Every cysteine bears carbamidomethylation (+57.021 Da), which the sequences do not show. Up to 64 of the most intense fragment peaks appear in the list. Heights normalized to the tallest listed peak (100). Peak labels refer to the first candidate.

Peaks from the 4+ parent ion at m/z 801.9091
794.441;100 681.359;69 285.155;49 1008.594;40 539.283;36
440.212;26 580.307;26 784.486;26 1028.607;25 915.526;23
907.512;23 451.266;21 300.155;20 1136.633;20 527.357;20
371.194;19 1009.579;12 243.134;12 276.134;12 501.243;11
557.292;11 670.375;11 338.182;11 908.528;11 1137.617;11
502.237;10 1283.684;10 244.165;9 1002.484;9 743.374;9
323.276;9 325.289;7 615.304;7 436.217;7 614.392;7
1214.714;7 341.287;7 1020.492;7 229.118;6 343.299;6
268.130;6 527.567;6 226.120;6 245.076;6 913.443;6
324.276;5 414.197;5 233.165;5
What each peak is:
y6 794.441
y5 681.359
b3 285.155
y4 580.307
y7 907.512
y3 451.266
internal-ALD 300.155
y9 1136.633
internal-VEAA 371.194
internal-IE 243.134
internal-FQ 276.134
b5-H2O 501.243
y2 338.182
b5-NH3 502.237
y10 1283.684
b10-H2O 1002.484
b7-H2O 743.374
b6-NH3 615.304
b10 1020.492
internal-LD 229.118
b3-NH3 268.130
internal-NVEA 414.197
Ranking:
1. NGLSFIETSALDSTNVEAAFQTILTEIYR selected as M+1 [85%]
Share of listed intensity explained: 57%
Cleavages seen: 10 of 28
Source protein: Ras-related protein Rab-11A (RAB11A, P62491)
Neutral mass: 3203.607 Da (M+1 peak)

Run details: Species: Homo sapiens. Sample conditions: material: cell line; strain: OVKATE. The proteins underwent trypsin digestion. Fragmentation mode: HCD.